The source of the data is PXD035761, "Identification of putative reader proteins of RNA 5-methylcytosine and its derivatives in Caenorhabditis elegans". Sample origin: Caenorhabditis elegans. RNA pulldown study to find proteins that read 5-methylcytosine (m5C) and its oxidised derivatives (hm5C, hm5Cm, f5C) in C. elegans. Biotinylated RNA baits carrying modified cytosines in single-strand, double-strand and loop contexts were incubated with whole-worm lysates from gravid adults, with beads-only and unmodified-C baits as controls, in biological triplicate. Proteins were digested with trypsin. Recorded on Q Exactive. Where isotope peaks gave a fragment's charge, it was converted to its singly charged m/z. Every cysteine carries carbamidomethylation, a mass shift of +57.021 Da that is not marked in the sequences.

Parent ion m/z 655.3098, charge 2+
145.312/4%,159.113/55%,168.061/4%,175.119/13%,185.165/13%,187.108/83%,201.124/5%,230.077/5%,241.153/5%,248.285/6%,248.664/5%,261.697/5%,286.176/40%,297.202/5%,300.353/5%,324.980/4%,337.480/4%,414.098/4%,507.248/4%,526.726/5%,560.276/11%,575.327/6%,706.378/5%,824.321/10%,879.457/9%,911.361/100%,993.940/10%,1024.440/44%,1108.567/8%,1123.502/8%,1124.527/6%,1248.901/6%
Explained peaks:
507.248 → y5
824.321 → y8
911.361 → y9
1024.440 → y10
1123.502 → y11
187.108 → b2
286.176 → b3
159.113 → a2
201.124 → int(LS)
Potential peptides:
  SVVLSSDDEGSSK	very likely, 90%
Theoretical neutral mass: 1308.6045 Da; Intensity explained: 70%; Cleavages seen: 5 of 12; Source protein: Transcriptional regulator ATRX homolog (xnp-1, Q9U7E0); Location: 847-859; Species: Caenorhabditis elegans; Neutral mass: 1308.605 Da; Order not shown by the fragments: S1-V2, S6-D8, E9-K13